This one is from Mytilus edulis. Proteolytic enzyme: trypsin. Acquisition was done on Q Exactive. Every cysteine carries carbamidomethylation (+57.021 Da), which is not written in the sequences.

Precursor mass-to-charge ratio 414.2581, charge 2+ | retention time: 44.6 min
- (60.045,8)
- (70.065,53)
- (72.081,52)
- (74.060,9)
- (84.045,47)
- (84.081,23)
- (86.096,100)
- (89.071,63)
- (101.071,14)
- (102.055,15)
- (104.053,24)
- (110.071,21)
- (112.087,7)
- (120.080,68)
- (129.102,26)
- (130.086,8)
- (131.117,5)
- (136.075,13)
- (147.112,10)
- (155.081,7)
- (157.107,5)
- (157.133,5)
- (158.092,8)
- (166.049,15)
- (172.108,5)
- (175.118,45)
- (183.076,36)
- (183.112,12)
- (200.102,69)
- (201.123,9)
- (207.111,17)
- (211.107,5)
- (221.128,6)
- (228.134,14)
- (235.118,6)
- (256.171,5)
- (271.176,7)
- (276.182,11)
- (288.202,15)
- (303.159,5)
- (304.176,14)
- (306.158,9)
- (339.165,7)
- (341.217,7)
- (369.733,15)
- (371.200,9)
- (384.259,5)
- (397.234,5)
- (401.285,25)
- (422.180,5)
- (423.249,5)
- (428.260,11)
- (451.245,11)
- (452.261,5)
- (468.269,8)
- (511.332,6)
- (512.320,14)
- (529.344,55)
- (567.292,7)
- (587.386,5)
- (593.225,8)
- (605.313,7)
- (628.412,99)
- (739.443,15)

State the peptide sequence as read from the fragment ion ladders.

A precursor at m/z 414.2581 with charge 2+ means a neutral mass of 826.502 Da.

y series | from C-terminus | start H2O + H+ (19.018):
y1 175.118: +156.100 = R
y2 288.202: +113.084 = L/I
y3 401.285: +113.083 = L/I
y4 529.344: +128.059 = Q
y5 628.412: +99.068 = V
Step from the last y ion to MH+: 199.10 = a gap that may be A + Q (this step gives no order)

Partial sequence: <gap 199.10>VQLLR. I and L are not distinguished.

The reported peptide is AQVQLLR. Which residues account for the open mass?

AQ weighs 199.096, for the gap of 199.10.
The whole peptide comes to 826.502 Da, against 826.502 measured.

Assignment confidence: 0.99
Matched peaks: 86.096 is immonium L/I, 628.412 is y5, 200.102 is b2, 529.344 is y4, 72.081 is immonium V, 84.045 is immonium Q-NH3, 175.118 is y1, 183.076 is b2-NH3, 401.285 is y3, 739.443 is y6-NH3, 288.202 is y2, 101.071 is immonium Q, 228.134 is int. QV, 512.320 is y4-NH3, 158.092 is y1-NH3, 271.176 is a3, 112.087 is immonium R-NH3, 341.217 is int. VQL, 511.332 is y4-H2O, 157.107 is y1-H2O, 172.108 is a2, 384.259 is y3-NH3